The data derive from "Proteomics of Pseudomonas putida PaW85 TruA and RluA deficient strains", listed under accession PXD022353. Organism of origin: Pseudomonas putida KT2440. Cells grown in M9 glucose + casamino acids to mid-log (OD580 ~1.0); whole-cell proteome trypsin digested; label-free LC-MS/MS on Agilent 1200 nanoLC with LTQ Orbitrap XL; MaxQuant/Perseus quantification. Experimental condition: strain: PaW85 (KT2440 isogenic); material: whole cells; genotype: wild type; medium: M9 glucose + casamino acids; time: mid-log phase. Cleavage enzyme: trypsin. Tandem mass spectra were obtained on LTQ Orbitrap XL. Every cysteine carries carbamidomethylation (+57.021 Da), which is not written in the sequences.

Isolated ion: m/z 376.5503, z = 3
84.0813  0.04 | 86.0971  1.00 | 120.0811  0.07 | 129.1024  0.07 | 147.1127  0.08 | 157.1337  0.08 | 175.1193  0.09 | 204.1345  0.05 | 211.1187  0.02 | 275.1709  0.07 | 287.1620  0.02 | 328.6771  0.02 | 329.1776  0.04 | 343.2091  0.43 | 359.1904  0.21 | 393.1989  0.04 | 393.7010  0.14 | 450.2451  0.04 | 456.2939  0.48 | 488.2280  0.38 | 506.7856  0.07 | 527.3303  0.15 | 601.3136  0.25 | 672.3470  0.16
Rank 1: MRAELALARP
Estimated confidence: secure, 99%
Alternatives: none
Monoisotopic mass: 1126.6281 Da | Error: +0.9 ppm | Explained intensity: 78% | Cleavages seen: 6 of 9 | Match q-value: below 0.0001 | Protein: Ribulose-phosphate 3-epimerase (rpe, Q88QS3) | Protein positions: 215-224 | Order not shown by the fragments: M1-A3, A8-R9
Explained peaks: imm(L/I) at 86.0971, y3 at 343.2091, b3 at 359.1904, y4 at 456.2939, b4 at 488.2280, b9++ at 506.7856, y5 at 527.3303, b5 at 601.3136, b6 at 672.3470